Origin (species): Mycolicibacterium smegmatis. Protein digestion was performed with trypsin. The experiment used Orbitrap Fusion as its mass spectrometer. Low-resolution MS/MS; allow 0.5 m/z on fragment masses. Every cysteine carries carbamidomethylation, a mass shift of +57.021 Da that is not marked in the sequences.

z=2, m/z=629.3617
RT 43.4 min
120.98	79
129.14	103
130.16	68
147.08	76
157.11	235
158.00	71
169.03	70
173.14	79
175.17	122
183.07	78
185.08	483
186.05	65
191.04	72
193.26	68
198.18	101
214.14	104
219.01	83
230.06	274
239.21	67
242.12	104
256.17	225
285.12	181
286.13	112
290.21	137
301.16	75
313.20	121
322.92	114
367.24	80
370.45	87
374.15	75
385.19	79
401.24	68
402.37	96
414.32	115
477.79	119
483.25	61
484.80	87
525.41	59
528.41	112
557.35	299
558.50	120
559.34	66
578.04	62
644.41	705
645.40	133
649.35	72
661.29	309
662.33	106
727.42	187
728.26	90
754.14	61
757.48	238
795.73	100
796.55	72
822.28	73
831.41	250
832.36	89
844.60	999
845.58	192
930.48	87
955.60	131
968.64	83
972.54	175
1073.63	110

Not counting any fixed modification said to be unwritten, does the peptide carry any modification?
No, there is none to report.

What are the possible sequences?
LATQSISPATLR - confident

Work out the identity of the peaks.
  844.60 y8
  644.41 y6
  185.08 b2
  557.35 y5
  757.48 y7
  157.11 a2 or y1-H2O
  845.58 y8+i
  972.54 y9
  645.40 y6+i
  175.17 y1
  558.50 y5+i
  414.32 b4
  322.92 y6²⁺
  1073.63 y10
  483.25 b5-H2O